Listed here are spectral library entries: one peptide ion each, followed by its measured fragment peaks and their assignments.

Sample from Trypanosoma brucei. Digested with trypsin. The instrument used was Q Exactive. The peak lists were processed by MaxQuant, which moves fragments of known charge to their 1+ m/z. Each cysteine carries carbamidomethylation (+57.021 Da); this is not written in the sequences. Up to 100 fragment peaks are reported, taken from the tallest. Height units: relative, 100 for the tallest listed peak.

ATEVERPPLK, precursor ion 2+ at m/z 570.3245
100.08	15	?
101.07	17	?
101.11	3	immonium K
102.06	46	immonium E
104.05	9	?
110.07	26	?
112.09	4	immonium R-NH3
115.09	6	?
120.08	15	?
127.09	9	?
129.07	7	?
129.10	100	y1-H2O
130.09	41	y1-NH3
136.08	14	?
141.10	3	?
143.08	15	?
143.12	3	?
145.10	42	a2
147.11	57	y1
155.08	29	b2-H2O
159.08	8	?
167.08	7	?
169.10	4	?
173.09	36	b2
173.13	9	?
175.12	34	?
183.11	4	?
186.12	3	?
187.07	5	?
195.08	15	?
196.06	3	?
199.07	4	?
199.11	8	?
200.10	9	?
201.12	17	int. EV-CO
203.10	8	int. TE-CO
213.09	11	int. TE-H2O
218.15	4	?
226.12	7	?
229.12	16	int. EV
231.10	9	int. TE
231.15	3	?
240.13	12	?
241.08	3	?
246.16	7	?
259.07	9	?
260.20	23	y2
269.12	3	?
284.12	28	b3-H2O
302.14	12	b3
374.22	7	?
385.22	3	int. VER
407.23	3	?
419.76	5	y7++
448.27	3	?
454.30	24	y4
473.28	12	?
498.26	7	?
514.26	3	int. EVER
517.16	3	?
534.81	25	y9++
535.31	10	?
545.25	3	?
589.28	33	?
604.33	26	?
604.81	3	?
610.40	15	y5
626.31	3	?
631.38	3	?
638.37	3	?
660.35	11	?
680.34	3	?
686.35	12	b6
688.35	15	?
689.34	3	?
721.44	4	y6-H2O
725.38	8	?
733.36	4	?
739.45	52	y6
740.83	4	?
741.32	6	?
743.39	20	?
756.44	9	?
789.39	3	?
796.42	16	?
798.33	4	?
813.45	4	?
817.39	13	?
838.51	63	y7
862.41	30	?
907.44	8	?
946.43	4	?
947.42	4	?
949.55	22	y8-H2O
965.53	3	?
967.56	84	y8
993.53	15	b9
1075.48	5	?
1078.50	11	?
1446.65	20	?
Reliability: 0.99

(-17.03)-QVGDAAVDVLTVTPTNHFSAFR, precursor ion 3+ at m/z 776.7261
101.07	14	immonium Q
104.05	4	?
110.07	14	immonium H
120.08	48	immonium F
129.10	21	?
130.07	6	?
130.09	14	?
136.08	38	?
141.10	6	?
143.12	6	?
145.10	4	?
147.11	28	?
157.10	4	?
157.13	8	?
159.09	32	?
169.10	11	?
171.11	10	?
173.09	5	?
173.13	29	?
175.12	23	y1
183.11	18	a2
183.15	37	?
185.09	6	?
185.13	6	?
185.17	5	?
187.11	6	?
197.13	12	?
199.18	27	?
201.12	22	?
211.11	10	b2
211.14	19	?
213.09	9	?
215.10	11	?
215.14	8	?
227.18	12	?
228.13	5	?
230.11	13	?
233.17	6	?
240.13	15	a3
242.15	6	int. AAV
260.20	6	?
261.16	4	?
286.14	5	int. AVD
312.16	12	?
337.15	5	?
355.16	4	a4
357.12	5	?
358.15	4	?
365.18	5	?
383.16	53	b4
397.21	8	?
408.19	5	?
411.22	8	?
429.24	4	int. DVLT
454.19	53	b5
480.25	6	y4
510.29	6	?
513.26	16	?
517.26	29	?
519.81	6	?
525.23	30	b6
530.24	4	?
558.28	4	?
563.29	15	?
627.32	6	y5
646.33	27	?
673.05	5	?
680.39	5	?
689.35	12	y12++
745.89	13	y13++
759.37	4	?
764.39	13	y6
792.92	4	?
796.39	4	?
803.40	5	?
814.41	6	?
875.43	22	?
876.45	45	?
878.43	10	y7
908.49	78	?
927.35	4	?
940.43	8	?
944.47	4	?
978.47	4	?
985.98	5	?
986.47	5	?
1025.50	10	?
1076.53	100	y9
1125.55	5	?
1135.61	6	?
1164.60	4	?
1167.60	4	?
1177.58	67	y10
1179.57	5	?
1181.58	5	?
1290.66	6	?
1344.64	18	?
1377.68	8	y12
2099.06	18	?
2329.30	36	?
Reliability: 0.99

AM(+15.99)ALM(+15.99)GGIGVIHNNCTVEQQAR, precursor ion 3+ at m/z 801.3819
101.07	4	immonium Q
110.07	15	immonium H
119.08	4	?
120.08	14	?
125.32	2	?
127.09	3	?
129.07	3	?
129.10	33	?
136.08	18	?
138.06	60	?
147.11	5	?
155.08	16	b2-CH4SO
168.07	2	?
175.12	17	y1
179.18	2	?
202.05	22	?
219.08	52	b2
226.12	6	b3-CH4SO
230.11	50	?
233.95	2	?
234.14	4	?
270.11	2	?
290.12	57	b3
339.20	4	b4-CH4SO
343.20	5	?
375.21	2	a4
378.85	2	?
403.20	4	b4
502.27	12	y4
515.28	8	?
529.31	24	?
539.28	4	?
602.31	2	?
612.73	4	?
614.83	2	?
713.32	3	?
717.40	3	?
735.35	4	y12++
772.42	10	?
780.71	2	?
791.39	6	?
821.38	3	?
832.43	3	?
898.45	4	y16++
918.95	3	?
957.42	4	?
968.48	20	?
973.98	3	?
974.47	16	?
979.42	3	?
992.47	4	?
1001.46	11	?
1012.45	3	?
1023.47	4	?
1025.51	4	?
1048.54	5	?
1057.02	9	y19++
1071.49	3	?
1105.49	11	y9
1162.59	10	?
1168.45	3	?
1202.53	3	y10-NH3
1219.54	26	y10
1228.63	5	?
1229.59	3	?
1259.62	100	?
1356.58	15	?
1356.61	24	y11
1372.65	11	?
1372.70	15	?
1469.65	4	?
1625.78	27	y14
1852.91	69	y17
1936.93	16	?
1981.90	7	y18-H2O
1999.94	47	y18
2120.04	24	?
2183.05	19	?
Reliability: 0.99

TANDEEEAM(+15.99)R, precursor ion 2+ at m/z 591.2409
101.07	16	?
101.35	2	?
102.06	13	immonium E
103.19	2	?
104.02	3	?
110.07	28	?
112.09	4	immonium R-NH3
113.07	3	?
115.09	4	?
116.07	2	?
120.08	6	?
122.25	2	?
127.09	2	?
129.07	12	?
129.10	100	?
130.09	16	?
131.08	6	?
136.08	11	?
137.91	2	?
141.07	3	?
141.10	2	?
145.10	39	a2
147.11	17	?
157.10	4	?
157.13	4	?
158.09	3	y1-NH3
159.08	7	?
168.07	2	?
173.09	19	b2
175.12	29	y1
185.09	4	?
209.14	3	?
226.12	4	?
227.07	2	?
230.07	2	?
230.15	6	?
231.10	3	?
240.10	3	?
259.09	2	?
262.15	3	?
276.16	2	?
308.02	2	?
336.01	5	?
340.16	2	?
349.74	2	?
366.18	2	?
373.19	2	?
385.13	2	b4-NH3
391.19	3	?
393.19	2	y3
418.70	2	?
436.20	2	?
448.21	2	?
466.28	5	?
473.56	9	?
479.19	2	?
479.48	2	?
502.75	2	?
522.23	11	y4
533.29	2	?
567.74	2	?
575.31	2	?
581.78	3	?
587.28	11	y5-CH4SO
617.29	63	?
651.28	12	y5
662.34	2	?
669.29	2	?
716.32	12	y6-CH4SO
733.34	5	?
780.33	4	y6
786.36	2	?
807.36	6	?
831.34	7	y7-CH4SO
895.34	4	y7
943.40	4	?
945.39	12	y8-CH4SO
951.41	4	?
1009.39	8	y8
1181.43	28	?
Reliability: 0.99

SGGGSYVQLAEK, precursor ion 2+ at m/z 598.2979
101.07	9	immonium Q
102.06	9	immonium E
104.05	6	?
110.07	30	?
117.07	10	a2
120.08	14	?
129.07	4	?
129.10	32	y1-H2O
130.09	11	y1-NH3
136.08	31	immonium Y
145.06	25	b2
147.11	22	y1
157.06	7	?
157.10	12	?
157.13	7	?
169.13	7	?
171.08	3	?
171.15	10	?
175.12	20	?
181.10	4	?
183.11	4	?
183.15	3	?
184.07	4	b3-H2O
185.13	5	?
185.17	52	?
187.11	14	?
187.14	9	?
189.09	3	?
193.11	14	?
197.13	4	?
201.09	3	?
201.12	7	?
202.08	12	b3
203.10	4	?
204.13	9	?
211.14	11	?
213.16	19	?
214.08	4	?
215.10	4	?
223.11	4	?
228.13	5	?
229.12	4	?
231.10	5	?
233.09	4	?
241.11	5	?
242.15	4	?
256.17	24	?
258.14	8	y2-H2O
259.10	5	b4
262.15	6	?
269.11	33	?
276.16	9	y2
298.14	4	?
303.18	4	?
308.12	3	?
310.11	4	?
319.16	10	?
327.24	4	?
328.12	3	b5-H2O
341.22	3	int. VQL
347.19	18	y3
391.20	9	int. YVQ
431.24	4	?
448.20	5	?
460.28	13	y4
491.19	4	b6-H2O
504.28	3	int. YVQL
541.27	4	?
544.32	5	?
570.32	4	y5-H2O
571.31	7	y5-NH3
580.25	8	?
588.34	15	y5
611.27	14	?
613.38	7	?
645.37	18	?
669.33	3	?
687.41	29	y6
726.46	8	?
740.31	6	?
765.32	5	?
808.42	18	?
841.36	48	?
850.47	21	y7
873.40	7	?
895.46	15	?
937.50	9	y8
940.43	30	?
964.48	6	?
982.50	100	?
987.58	7	?
994.52	7	y9
1051.54	7	y10
1081.57	5	?
1082.55	3	?
1096.51	14	?
1102.61	4	?
1144.49	4	?
1169.52	6	?
1215.69	19	?
Reliability: 0.90